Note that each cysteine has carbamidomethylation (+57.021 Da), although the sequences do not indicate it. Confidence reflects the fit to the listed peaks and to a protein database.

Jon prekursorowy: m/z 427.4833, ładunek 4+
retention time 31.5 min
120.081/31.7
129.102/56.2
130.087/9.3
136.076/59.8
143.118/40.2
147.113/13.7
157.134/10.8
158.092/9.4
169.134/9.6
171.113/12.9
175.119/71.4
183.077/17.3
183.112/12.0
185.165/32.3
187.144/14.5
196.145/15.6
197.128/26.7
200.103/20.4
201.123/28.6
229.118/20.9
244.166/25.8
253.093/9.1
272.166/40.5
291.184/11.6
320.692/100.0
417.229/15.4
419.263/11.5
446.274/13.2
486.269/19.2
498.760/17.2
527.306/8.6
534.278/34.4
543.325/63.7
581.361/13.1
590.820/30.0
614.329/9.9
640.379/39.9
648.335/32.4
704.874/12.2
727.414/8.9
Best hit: VAQIDLAYHDIHRR, almost certain
Modifications: none; Formula: C75H119N25O21; Theoretical neutral mass: 1705.9012 Da; Share of listed intensity explained: 35%; Bonds covered: 9 of 13; Protein: Pup--protein ligase (pafA, A0ABY6I4L8); Residues: 351-364; Measured neutral mass: 1705.904 Da
Fragment matches:
175.12  y(1)
581.36  y(4)
291.18  y(4)++
417.23  y(6)++
498.76  y(7)++
534.28  y(8)++
590.82  y(9)++
648.34  y(10)++
704.87  y(11)++
171.11  b(2)
158.09  y(1)-NH3
143.12  a(2)
136.08  immonium Y

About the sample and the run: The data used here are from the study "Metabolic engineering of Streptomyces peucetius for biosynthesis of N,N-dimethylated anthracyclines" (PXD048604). The sample was taken from Streptomyces peucetius subsp. caesius. Proteolytic enzyme: trypsin. These are HCD spectra acquired on Q Exactive HF.